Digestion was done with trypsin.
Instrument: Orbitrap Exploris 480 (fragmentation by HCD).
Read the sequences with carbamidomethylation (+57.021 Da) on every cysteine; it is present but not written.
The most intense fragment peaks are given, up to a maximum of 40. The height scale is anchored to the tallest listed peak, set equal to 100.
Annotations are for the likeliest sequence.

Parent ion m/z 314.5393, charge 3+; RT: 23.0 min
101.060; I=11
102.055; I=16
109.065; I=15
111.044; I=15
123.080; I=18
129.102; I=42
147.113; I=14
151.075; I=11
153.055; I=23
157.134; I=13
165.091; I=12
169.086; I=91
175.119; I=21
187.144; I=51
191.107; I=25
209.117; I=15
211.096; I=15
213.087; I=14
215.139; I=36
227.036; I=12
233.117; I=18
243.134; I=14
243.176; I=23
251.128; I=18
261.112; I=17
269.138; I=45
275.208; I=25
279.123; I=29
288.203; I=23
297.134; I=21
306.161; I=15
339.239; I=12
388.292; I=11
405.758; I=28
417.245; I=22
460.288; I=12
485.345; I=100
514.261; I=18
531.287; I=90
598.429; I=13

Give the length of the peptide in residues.
8 amino acid residues.

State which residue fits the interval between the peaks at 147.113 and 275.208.
The spacing of 128.095 matches lysine (K), whose residue mass is 128.095.

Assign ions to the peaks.
102.055,Imm-E
129.102,y1-H2O
147.113,y1
215.139,a2
243.134,b2
243.176,y4²⁺
275.208,y2
339.239,PLK internal
388.292,y3
405.758,y7-H2O²⁺
485.345,y4
598.429,y5

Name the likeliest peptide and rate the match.
LETLPLKK
Match confidence: 0.99

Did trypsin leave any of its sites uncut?
Yes, 1: after K7.

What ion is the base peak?
The m/z 485.345 peak is y4, meaning the last 4 residues (PLKK), charge 1+.

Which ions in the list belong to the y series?
y1, y2, y3, y4 and y5.